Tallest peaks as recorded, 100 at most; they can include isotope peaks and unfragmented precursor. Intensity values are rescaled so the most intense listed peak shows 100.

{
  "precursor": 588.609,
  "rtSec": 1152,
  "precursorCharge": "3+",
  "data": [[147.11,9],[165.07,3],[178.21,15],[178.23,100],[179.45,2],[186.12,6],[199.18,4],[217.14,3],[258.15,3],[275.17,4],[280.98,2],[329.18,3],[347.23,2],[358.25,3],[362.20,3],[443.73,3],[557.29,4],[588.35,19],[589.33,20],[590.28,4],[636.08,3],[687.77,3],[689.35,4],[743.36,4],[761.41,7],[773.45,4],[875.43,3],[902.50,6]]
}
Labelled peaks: 147.11 -> y1, 275.17 -> y2, 590.28 -> y5, 689.35 -> y6, 329.18 -> b3, 557.29 -> b5, 743.36 -> b7, 258.15 -> y2-NH3
Interpretation: KAEDLGEQGM[Oxidation]VDEAQK
Est. probability: 0.90
Theoretical neutral mass: 1762.8043 Da
Neutral mass: 1762.805 Da

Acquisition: In terms of species, the sample is from Arabidopsis thaliana. Recorded for this sample: strain: Col-0; method: IP-MS, 140 min gradient, Orbitrap. Proteolytic enzyme: trypsin. Fragmented using HCD.